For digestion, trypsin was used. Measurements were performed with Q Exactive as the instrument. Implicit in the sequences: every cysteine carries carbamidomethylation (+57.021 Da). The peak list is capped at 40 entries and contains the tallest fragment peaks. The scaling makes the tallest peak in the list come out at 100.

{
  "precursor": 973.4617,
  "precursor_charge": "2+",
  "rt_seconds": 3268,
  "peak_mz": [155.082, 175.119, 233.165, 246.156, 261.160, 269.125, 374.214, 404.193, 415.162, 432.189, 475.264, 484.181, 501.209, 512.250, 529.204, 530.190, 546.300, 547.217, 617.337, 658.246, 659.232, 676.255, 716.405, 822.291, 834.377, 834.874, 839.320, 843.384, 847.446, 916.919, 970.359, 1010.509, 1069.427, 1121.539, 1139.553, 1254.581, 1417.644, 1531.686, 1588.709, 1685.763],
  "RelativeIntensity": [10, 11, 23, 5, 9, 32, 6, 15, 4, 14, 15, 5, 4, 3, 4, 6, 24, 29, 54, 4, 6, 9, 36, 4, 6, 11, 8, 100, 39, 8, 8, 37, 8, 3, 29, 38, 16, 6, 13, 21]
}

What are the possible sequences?
LFPGNYDEYMVAATQAR, probability 0.99

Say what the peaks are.
m/z 155.08: PG internal
m/z 175.12: y1
m/z 233.17: a2
m/z 246.16: y2
m/z 261.16: b2
m/z 269.13: PGN internal
m/z 374.21: y3
m/z 432.19: PGNY internal
m/z 475.26: y4
m/z 512.25: b5-NH3
m/z 546.30: y5
m/z 547.22: PGNYD internal
m/z 617.34: y6
m/z 676.26: PGNYDE internal
m/z 716.41: y7
m/z 834.38: y15-H2O++
m/z 834.87: y15-NH3++
m/z 843.38: y15++
m/z 847.45: y8
m/z 916.92: y16++
m/z 1010.51: y9
m/z 1121.54: y10-H2O
m/z 1139.55: y10
m/z 1254.58: y11
m/z 1417.64: y12
m/z 1531.69: y13
m/z 1588.71: y14
m/z 1685.76: y15

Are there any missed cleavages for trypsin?
No missed sites.

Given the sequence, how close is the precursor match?
The theoretical value, m/z 973.4593, yields a relative error of +2.5 ppm.